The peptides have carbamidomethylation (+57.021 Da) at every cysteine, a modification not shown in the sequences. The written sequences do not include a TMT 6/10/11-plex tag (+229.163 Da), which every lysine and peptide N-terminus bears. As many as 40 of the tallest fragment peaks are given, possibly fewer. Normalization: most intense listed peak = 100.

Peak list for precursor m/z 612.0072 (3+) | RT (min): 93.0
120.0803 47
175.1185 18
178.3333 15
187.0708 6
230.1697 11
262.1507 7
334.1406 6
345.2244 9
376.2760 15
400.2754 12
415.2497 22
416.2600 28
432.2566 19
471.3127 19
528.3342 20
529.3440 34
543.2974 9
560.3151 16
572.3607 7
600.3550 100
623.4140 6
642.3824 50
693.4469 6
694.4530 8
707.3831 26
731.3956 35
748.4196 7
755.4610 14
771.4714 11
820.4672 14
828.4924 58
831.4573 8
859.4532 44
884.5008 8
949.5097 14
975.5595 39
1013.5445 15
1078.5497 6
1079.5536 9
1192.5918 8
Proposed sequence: AVAEMQFGELLAAVR, 0.99
Modifications: only the fixed ones | Precursor error: -1.3 ppm | Bonds covered: 12 of 14 | Protein's organism: Homo sapiens
Matched peaks: y1 (175.1185) | y3 (345.2244) | y4 (416.2600) | y5 (529.3440) | y7 (771.4714) | y8 (828.4924) | y9 (975.5595) | b2 (400.2754) | b3 (471.3127) | b4 (600.3550) | b5 (731.3956) | b6 (859.4532) | b9 (1192.5918) | a4 (572.3607) | a6 (831.4573) | int(GE) (187.0708) | int(FGE) (334.1406) | imm(F) (120.0803) | whole tag (230.1697)

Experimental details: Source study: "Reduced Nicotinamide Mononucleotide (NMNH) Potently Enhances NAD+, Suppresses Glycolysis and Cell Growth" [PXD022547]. The sample originates from Homo sapiens. Sample conditions: material: cultured cells. Proteolysis was carried out with trypsin. Run on Orbitrap Fusion Lumos, fragmented with HCD.